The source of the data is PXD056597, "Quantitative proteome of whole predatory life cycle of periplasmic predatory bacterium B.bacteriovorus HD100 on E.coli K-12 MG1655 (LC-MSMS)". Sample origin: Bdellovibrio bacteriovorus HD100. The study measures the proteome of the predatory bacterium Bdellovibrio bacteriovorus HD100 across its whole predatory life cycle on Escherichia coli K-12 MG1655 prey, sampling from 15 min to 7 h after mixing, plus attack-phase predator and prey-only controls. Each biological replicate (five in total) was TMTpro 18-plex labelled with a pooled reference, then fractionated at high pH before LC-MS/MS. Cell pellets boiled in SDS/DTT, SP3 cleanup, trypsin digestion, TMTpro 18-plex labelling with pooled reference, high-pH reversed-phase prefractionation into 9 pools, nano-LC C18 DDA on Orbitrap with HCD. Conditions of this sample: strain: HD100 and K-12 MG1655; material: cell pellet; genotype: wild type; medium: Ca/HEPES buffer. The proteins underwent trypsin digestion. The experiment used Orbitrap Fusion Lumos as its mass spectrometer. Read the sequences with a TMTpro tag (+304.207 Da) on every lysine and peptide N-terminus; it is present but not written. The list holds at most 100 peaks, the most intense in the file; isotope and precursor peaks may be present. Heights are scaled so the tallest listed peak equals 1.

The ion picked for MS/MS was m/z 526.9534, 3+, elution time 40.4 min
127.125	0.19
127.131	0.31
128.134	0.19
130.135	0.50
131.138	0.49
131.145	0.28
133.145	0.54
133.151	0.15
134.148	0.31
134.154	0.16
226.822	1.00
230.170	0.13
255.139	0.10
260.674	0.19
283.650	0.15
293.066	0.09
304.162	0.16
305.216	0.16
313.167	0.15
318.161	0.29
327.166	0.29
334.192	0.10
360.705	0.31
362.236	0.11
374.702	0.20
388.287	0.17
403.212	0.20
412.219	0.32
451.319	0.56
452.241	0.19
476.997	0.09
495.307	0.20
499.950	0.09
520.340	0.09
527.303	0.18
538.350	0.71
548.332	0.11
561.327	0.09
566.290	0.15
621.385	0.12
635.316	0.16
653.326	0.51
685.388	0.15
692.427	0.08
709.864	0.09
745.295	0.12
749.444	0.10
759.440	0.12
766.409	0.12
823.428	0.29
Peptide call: GM(+15.99)GSLGAM(+15.99)SK
Certainty: 99%
Modifications: oxidation on M2 and oxidation on M8
Molecular formula: C53[13C]14H117N13[15N]4O21S2
Theoretical neutral mass: 1577.8402 Da
Matched intensity: 58%
Backbone bonds with an ion: 8 of 9
Protein match: Inosine-5'-monophosphate dehydrogenase (guaB, Q6MLD1)
Measured neutral mass: 1577.838 Da
Residues whose order the peaks leave open: M2-G3
Fragment assignments: y1 = 451.32; y2 = 538.35; y3 = 685.39; b1 = 362.24; b3 = 566.29; b4 = 653.33; b5 = 766.41; b6 = 823.43; y2-H2O = 520.34; y2-H2O++ = 260.67; y3-CH4SO = 621.39; y3-H2O++ = 334.19; y4-CH4SO = 692.43; y5-CH4SO = 749.44; b4-H2O = 635.32; intact tag = 305.22; tag reporter = 127.13; tag reporter = 127.13; tag reporter = 128.13; tag reporter = 130.14; tag reporter = 131.14; tag reporter = 131.15; tag reporter = 133.15; tag reporter = 133.15; tag reporter = 134.15; tag reporter = 134.15